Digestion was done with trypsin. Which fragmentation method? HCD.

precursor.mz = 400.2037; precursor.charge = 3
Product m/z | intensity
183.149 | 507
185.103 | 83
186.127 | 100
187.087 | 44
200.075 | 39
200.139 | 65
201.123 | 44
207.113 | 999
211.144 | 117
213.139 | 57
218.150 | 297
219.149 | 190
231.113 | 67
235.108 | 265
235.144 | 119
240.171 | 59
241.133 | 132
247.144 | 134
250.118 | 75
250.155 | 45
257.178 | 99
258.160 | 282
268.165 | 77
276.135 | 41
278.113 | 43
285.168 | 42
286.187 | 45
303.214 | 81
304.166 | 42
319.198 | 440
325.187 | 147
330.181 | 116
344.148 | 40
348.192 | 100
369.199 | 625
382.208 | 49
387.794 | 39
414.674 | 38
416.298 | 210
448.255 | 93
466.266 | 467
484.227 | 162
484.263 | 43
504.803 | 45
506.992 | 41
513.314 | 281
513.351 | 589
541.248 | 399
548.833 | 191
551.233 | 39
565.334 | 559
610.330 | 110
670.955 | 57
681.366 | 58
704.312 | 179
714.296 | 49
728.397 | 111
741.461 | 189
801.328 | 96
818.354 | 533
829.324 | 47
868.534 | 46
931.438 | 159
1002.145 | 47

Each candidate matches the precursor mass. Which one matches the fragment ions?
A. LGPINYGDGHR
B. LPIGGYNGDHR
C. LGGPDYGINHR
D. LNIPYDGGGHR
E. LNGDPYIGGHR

A, which is LGPINYGDGHR.

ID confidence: 99%
Fragment matches: 185.103 [y3^2], 240.171 [a3], 250.155 [b3-H2O], 268.165 [b3], 325.187 [internal-PIN], 344.148 [y6-NH3^2], 369.199 [y3], 382.208 [internal-GPIN], 484.227 [y4], 541.248 [y5], 704.312 [y6], 801.328 [y7-NH3], 818.354 [y7], 931.438 [y8]